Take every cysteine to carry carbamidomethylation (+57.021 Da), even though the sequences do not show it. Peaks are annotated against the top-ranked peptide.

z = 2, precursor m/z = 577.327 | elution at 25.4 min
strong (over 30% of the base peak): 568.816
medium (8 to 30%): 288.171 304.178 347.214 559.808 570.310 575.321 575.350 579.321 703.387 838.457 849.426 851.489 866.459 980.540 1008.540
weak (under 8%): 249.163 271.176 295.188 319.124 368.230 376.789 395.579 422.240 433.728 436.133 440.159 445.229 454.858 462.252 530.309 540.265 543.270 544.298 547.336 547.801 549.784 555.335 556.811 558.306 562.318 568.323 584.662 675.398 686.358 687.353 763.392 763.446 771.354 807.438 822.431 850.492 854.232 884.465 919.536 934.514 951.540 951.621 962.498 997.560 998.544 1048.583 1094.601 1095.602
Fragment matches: 271.176 y2-NH3, 288.171 b5^2, 304.178 b2, 433.728 b7^2, 445.229 b4-NH3, 462.252 b4, 547.336 a5, 558.306 b5-NH3, 568.323 precursor-H2O^2, 568.816 precursor-NH3^2, 575.321 b5, 579.321 y4, 675.398 y5-NH3, 686.358 b6-NH3, 703.387 b6, 763.446 y6, 838.457 a7, 849.426 b7-NH3, 850.492 y7, 866.459 b7, 962.498 b8-NH3, 980.540 y8-NH3, 997.560 y8
Top candidate: RFSALQYLR
P(correct): 99%
Modifications: none | Molecular formula: C53H84N16O13 | Calculated mass: 1152.6404 Da | Intensity explained: 54% | Backbone bonds with an ion: 7 of 8 | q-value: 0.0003 | Neutral mass: 1152.639 Da | Residues whose order the peaks leave open: L8-R9

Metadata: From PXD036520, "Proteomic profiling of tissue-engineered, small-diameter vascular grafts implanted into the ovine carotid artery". Taxonomy: Ovis aries. The protein sample was treated with trypsin for digestion. Source instrument: timsTOF Pro.